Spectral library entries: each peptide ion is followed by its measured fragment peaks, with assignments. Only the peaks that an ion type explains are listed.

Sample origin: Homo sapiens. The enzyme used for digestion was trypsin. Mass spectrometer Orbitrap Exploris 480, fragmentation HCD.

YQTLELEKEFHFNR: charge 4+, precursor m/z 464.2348
120.081 17 imm. F
136.076 100 imm. Y
175.119 9 y1
187.144 27 int(TL-28)
197.129 3 int(TL-18)
215.139 19 int(TL)
243.133 10 int(LE)
264.134 2 a2
275.102 3 b2-17
287.147 4 y4^2
289.162 4 y2
292.129 5 b2
360.684 4 y5^2
416.198 3 y6-18^2
425.203 3 y6^2
436.228 15 y3
489.248 10 y7^2
544.767 9 y8-18^2
553.772 7 y8^2
573.290 13 y4
601.311 2 y9-18^2
610.313 10 y9^2
665.830 10 y10-18^2
674.836 9 y10^2
720.360 15 y5
731.382 5 y11^2
831.388 2 y6-18
849.403 15 y6
977.501 5 y7
1106.542 3 y8
Assignment confidence: 99%

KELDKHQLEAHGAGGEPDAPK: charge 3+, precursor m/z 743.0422
129.103 43 y1-18
147.113 16 y1
226.155 15 y2-18
240.134 9 b2-18
244.165 59 y2
284.126 8 int(GEP)
315.203 23 y3
486.255 15 b4
518.247 15 y11^2
527.289 21 y5
614.346 10 b5
656.339 19 b11-18^2
665.343 62 b11^2
730.354 10 y15-17^2
734.387 100 b6-17
737.370 8 p-17^3
737.708 13 p-17^3 iso1
770.369 11 y8
807.384 11 y16^2
841.401 8 y9
850.920 12 b16^2
851.421 16 b16^2 iso1
871.432 10 y17^2
898.420 32 y10
899.438 13 b17^2
948.455 8 b18-17^2
956.947 21 b18^2
983.482 9 b19-18^2
992.485 15 b19^2
1121.589 6 b9
1192.636 8 b10
1311.665 25 b11-18
Assignment confidence: 99%

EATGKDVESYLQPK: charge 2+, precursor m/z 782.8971
129.103 57 y1-18
130.086 8 y1-17
136.076 30 imm. Y
147.113 27 y1
173.092 11 a2
186.125 22 int(GK)
201.087 13 b2
226.156 19 y2-18
242.149 9 int(LQ)
244.165 100 y2
284.122 7 b3-18
354.215 14 y3-18
355.200 16 y3-17
372.225 10 y3
405.215 6 int(YLQ)
602.282 12 b6
683.337 11 b7-18
701.345 9 b7
773.896 27 p-18^2
864.446 18 y7
917.418 8 b9
963.503 8 y8
1078.543 27 y9
1080.499 9 b10
1263.654 11 y11
Assignment confidence: 99%